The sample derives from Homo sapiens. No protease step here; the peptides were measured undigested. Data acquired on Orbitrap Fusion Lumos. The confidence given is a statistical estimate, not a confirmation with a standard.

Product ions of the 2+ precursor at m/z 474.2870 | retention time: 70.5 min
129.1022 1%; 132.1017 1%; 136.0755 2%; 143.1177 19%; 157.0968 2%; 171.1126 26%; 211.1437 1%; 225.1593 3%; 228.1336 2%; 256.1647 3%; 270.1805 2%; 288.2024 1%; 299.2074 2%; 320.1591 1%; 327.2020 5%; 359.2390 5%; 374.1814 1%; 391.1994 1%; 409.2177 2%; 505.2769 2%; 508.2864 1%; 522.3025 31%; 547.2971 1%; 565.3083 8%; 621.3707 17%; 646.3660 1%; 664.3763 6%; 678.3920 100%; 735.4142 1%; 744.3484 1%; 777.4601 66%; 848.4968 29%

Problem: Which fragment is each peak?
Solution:
* 132.1017 = y(1)
* 288.2024 = y(2)
* 359.2390 = y(3)
* 522.3025 = y(4)
* 621.3707 = y(5)
* 678.3920 = y(6)
* 777.4601 = y(7)
* 848.4968 = y(8)
* 171.1126 = b(2)
* 270.1805 = b(3)
* 327.2020 = b(4)
* 505.2769 = y(4)-NH3
* 143.1177 = a(2)
* 299.2074 = a(4)
* 129.1022 = int(VG-CO)
* 157.0968 = int(VG)
* 228.1336 = int(AVG)
* 256.1647 = int(VGV)
* 320.1591 = int(GVY)
* 391.1994 = int(GVYA)
* 136.0755 = Y immonium

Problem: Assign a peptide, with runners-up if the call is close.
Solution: VAVGVYARL
Estimated probability: 99%

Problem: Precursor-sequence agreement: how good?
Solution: From the calculated m/z, 474.2873, an error of -0.6 ppm follows.

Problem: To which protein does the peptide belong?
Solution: Tetraspanin-33 (TSPAN33, Q86UF1), residues 41 to 49.